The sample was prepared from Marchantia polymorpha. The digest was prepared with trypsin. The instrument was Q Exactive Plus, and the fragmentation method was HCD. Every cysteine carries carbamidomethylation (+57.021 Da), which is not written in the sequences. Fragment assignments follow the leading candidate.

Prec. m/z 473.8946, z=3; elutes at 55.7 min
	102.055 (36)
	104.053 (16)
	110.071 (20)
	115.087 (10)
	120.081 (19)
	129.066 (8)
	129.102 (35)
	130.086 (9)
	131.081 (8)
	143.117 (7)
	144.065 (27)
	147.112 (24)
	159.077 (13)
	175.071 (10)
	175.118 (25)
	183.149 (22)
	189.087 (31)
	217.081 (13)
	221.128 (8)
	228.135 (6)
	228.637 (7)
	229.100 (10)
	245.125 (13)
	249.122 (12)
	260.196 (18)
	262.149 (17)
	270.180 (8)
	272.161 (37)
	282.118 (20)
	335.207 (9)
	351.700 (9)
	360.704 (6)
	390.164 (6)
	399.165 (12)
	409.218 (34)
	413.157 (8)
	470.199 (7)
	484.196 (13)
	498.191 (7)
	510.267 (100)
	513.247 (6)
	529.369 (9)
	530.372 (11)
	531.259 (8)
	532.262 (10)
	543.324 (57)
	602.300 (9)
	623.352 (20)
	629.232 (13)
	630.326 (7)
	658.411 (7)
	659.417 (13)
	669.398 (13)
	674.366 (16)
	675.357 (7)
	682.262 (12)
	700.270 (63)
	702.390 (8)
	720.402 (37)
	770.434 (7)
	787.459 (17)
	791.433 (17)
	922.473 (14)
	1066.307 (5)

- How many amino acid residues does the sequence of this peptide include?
  The peptide is 13 residues long.

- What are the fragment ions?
  175.118,y1 +R
262.149,y2 +S
409.218,y3 +F
510.267,y4 +T
623.352,y5 +I
720.402,y6 +P
360.704,y6++
791.433,y7 +A
922.473,y8 +M
602.300,y11++ +SGH
217.081,b2 +DT
498.191,b5 +SGH
629.232,b6 +M
700.270,b7 +A
399.165,b8++ +P
245.125,y2-NH3
702.390,y6-H2O
351.700,y6-H2O++
682.262,b7-H2O
390.164,b8-H2O++
189.087,a2
470.199,a5
221.128,internal TF-CO
249.122,internal TF
282.118,internal SGH
413.157,internal SGHM
104.053,imm M
110.071,imm H
120.081,imm F

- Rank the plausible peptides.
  {"DTSGHMAPITFSR": "99%"}
Likely interfering peptide: SSKPMVEEGLVIK (3+), giving y1 147.112, b2 175.071, y2 260.196, y5 529.369, b5 531.259, b6 630.326, y6 658.411